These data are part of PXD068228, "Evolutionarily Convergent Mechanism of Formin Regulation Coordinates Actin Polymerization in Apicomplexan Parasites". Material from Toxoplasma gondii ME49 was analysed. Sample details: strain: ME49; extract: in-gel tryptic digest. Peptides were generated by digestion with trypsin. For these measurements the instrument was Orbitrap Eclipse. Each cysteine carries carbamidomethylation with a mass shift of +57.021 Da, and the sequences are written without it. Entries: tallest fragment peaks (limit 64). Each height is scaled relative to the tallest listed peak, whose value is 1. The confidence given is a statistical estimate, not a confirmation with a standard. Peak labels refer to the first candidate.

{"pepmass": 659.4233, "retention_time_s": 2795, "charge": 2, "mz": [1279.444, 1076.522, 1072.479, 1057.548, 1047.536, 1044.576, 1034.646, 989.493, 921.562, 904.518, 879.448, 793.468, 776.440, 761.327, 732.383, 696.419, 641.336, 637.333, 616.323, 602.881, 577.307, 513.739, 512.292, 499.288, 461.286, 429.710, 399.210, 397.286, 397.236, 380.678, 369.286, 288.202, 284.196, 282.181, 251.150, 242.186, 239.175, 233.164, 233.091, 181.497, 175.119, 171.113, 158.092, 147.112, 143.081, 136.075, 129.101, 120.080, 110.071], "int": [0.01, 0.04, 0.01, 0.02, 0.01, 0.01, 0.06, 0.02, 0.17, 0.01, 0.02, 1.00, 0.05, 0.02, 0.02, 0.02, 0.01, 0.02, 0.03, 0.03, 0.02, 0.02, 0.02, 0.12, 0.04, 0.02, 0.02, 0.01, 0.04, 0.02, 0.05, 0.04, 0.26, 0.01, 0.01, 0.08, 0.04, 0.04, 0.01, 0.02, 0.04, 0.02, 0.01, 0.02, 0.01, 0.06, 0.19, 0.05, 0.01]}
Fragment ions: 175.119 is y1 +R | 399.210 is y3 +HS | 512.292 is y4 +I | 696.419 is y6 +AL | 793.468 is y7 +P | 397.236 is y7^2+ | 921.562 is y8 +K | 461.286 is y8^2+ | 1034.646 is y9 +L | 602.881 is y11^2+ +GL | 171.113 is b2 +LG | 284.196 is b3 +L | 397.286 is b4 +L | 158.092 is y1-NH3 | 776.440 is y7-NH3 | 369.286 is a4 | 242.186 is internal LK | 251.150 is internal IH | 282.181 is internal PAL | 110.071 is immonium H
Suggested sequence: LGLLKPALIHSR 99%
PTMs: none | Formula: C61H108N18O14 | Calculated monoisotopic mass: 1316.8292 Da | Precursor error: +2.1 ppm | Explained intensity: 68% | Backbone bonds with an ion: 9 of 11 | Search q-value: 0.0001 | Protein: Tryptophan--tRNA ligase, cytoplasmic (TGME49_288360, A0A125YPR4) | Organism: Toxoplasma gondii | Order not shown by the fragments: A7-L8, H10-S11